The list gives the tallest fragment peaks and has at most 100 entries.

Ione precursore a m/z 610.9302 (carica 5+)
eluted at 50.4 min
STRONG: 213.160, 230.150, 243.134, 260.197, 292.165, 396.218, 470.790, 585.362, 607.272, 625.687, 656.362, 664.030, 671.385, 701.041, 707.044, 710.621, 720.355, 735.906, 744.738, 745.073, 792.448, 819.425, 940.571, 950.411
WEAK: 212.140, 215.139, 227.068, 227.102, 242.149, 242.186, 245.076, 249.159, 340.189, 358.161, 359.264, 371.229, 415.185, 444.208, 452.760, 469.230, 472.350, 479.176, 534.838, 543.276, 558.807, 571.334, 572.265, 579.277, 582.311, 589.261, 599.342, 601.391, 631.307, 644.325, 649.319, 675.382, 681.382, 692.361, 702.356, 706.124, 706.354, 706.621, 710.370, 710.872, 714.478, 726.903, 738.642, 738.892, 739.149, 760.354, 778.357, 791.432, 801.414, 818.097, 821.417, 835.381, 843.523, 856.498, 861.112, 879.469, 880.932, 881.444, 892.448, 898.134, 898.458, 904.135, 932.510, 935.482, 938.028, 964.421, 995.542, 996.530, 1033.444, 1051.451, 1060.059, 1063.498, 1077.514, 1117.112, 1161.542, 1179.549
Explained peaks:
260.197 → y(2)
359.264 → y(3)
472.350 → y(4)
601.391 → y(5)
714.478 → y(6)
843.523 → y(7)
940.571 → y(8)
470.790 → y(8)^2
534.838 → y(9)^2
585.362 → y(10)^2
671.385 → y(12)^2
735.906 → y(13)^2
792.448 → y(14)^2
856.498 → y(15)^2
571.334 → y(15)^3
938.028 → y(16)^2
625.687 → y(16)^3
995.542 → y(17)^2
664.030 → y(17)^3
1060.059 → y(18)^2
707.044 → y(18)^3
744.738 → y(19)^3
818.097 → y(21)^3
861.112 → y(22)^3
904.135 → y(23)^3
213.160 → b(2)
599.342 → b(5)
656.362 → b(6)
819.425 → b(7)
932.510 → b(8)
242.186 → y(2)-H2O
726.903 → y(13)-H2O^2
582.311 → b(5)-NH3
801.414 → b(7)-H2O
791.432 → a(7)
212.140 → int TK-H2O
215.139 → int IE-CO
227.068 → int ED-H2O
227.102 → int PE
230.150 → int TK
243.134 → int IE
245.076 → int ED
292.165 → int YK
340.189 → int PEL
358.161 → int IED
371.229 → int LKE
415.185 → int IEGD
444.208 → int KEEG
469.230 → int PELE
479.176 → int EEGY
681.382 → int PELELV
745.073 → y(19)^3+i
Best candidate: VLKEEGYIEDYKIEGDTKPELELVLK
Estimated confidence: 99%
Modified residues: none
Calculated monoisotopic mass: 3049.6111 Da
Error: +1.2 ppm
Matched intensity: 67%
Bonds covered: 22 of 25
Residues the ladder does not order: V1-L2, G15-D16, L25-K26

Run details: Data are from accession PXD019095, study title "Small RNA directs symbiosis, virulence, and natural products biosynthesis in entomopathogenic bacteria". The sample was sourced from Photorhabdus laumondii. The peptides result from digestion with trypsin. Instrument used: Q Exactive.